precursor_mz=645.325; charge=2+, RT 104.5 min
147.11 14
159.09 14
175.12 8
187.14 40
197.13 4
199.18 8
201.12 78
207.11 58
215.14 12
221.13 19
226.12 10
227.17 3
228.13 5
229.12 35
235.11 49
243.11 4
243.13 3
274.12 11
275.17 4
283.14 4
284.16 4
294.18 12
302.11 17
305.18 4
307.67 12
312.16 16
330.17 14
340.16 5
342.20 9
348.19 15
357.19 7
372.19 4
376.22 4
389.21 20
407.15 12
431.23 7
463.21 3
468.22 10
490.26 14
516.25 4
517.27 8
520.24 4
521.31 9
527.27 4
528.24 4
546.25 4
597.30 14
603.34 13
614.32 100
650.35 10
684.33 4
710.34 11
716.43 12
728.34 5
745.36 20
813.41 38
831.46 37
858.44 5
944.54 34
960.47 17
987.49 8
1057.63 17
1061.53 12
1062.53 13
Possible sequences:
1. DLTFYENLFK - firm
Molecular formula: C62H88N12O18
Theoretical neutral mass: 1288.6340 Da
Share of listed intensity explained: 29%
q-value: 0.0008
Species: Rattus norvegicus
Observed mass: 1288.635 Da
Order not shown by the fragments: D1-L2, N7-L8
Identified fragments:
147.11	y1
201.12	a2
229.12	b2
294.18	y2
312.16	b3-H2O
330.17	b3
407.15	int(YEN)
520.24	int(YENL)
521.31	y4
650.35	y5
813.41	y6
960.47	y7
1061.53	y8
1062.53	y8 iso1

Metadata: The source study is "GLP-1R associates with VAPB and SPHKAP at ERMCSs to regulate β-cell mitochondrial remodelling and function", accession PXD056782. Sample organism: Rattus norvegicus. Digested with trypsin. For these measurements the instrument was Q Exactive and fragmentation was done by HCD.